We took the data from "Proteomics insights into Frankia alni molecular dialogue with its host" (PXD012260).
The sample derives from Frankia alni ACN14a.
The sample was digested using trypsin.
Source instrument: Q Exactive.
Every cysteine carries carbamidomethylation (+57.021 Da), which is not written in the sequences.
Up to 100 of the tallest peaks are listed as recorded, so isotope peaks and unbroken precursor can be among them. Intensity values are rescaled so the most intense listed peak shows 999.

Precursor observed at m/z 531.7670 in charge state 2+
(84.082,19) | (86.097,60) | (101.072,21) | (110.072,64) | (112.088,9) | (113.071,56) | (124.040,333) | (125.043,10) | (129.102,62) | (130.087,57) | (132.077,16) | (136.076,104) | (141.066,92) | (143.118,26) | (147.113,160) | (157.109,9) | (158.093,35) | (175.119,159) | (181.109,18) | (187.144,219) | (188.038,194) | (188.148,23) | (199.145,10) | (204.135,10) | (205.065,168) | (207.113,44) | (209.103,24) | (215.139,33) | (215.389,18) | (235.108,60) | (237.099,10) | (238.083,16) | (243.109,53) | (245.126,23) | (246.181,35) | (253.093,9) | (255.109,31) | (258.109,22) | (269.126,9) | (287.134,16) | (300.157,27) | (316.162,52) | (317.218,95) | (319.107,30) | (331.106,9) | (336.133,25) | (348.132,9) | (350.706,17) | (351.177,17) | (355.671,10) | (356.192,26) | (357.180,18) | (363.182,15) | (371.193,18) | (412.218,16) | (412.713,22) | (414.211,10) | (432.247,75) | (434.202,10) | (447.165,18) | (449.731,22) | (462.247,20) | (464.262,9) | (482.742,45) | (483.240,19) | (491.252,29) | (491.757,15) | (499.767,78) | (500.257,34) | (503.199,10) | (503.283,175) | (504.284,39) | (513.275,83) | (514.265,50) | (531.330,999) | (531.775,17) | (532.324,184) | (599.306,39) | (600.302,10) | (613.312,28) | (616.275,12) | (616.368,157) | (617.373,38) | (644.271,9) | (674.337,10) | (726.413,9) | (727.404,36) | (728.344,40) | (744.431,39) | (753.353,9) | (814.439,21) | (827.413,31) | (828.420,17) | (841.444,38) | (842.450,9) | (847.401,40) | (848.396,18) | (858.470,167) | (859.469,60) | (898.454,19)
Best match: GM(+15.99)NQLADAVK (confident, 99%)
Molecular formula: C43H75N13O16S
Calculated monoisotopic mass: 1061.5175 Da
Error: +1.8 ppm
Explained intensity: 34%
Backbone bonds with an ion: 8 of 9
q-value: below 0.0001
Protein match: Chaperonin GroEL 4 (groEL4, Q0RB64)
Protein positions: 18-27
Observed mass: 1061.519 Da
Order not shown by the fragments: G1-M2
Identified fragments:
immonium K-NH3: 84.082
immonium L/I: 86.097
immonium Q: 101.072
y1-H2O: 129.102
y1-NH3: 130.087
b2-CH4SO: 141.066
y1: 147.113
b2: 205.065
y2: 246.181
b3-CH4SO: 255.109
int ADA: 258.109
int LAD: 300.157
y3: 317.218
b3: 319.107
int NQL: 356.192
int ADAV: 357.180
int LADA: 371.193
y4: 432.247
b4: 447.165
precursor-CH4SO++: 499.767
y5: 503.283
y5 isotope: 504.284
y6: 616.368
y6 isotope: 617.373
y7-H2O: 726.413
y7-NH3: 727.404
y7: 744.431
b8-CH4SO: 753.353
y8-NH3: 841.444
y8-NH3 isotope: 842.450
y8: 858.470
y8 isotope: 859.469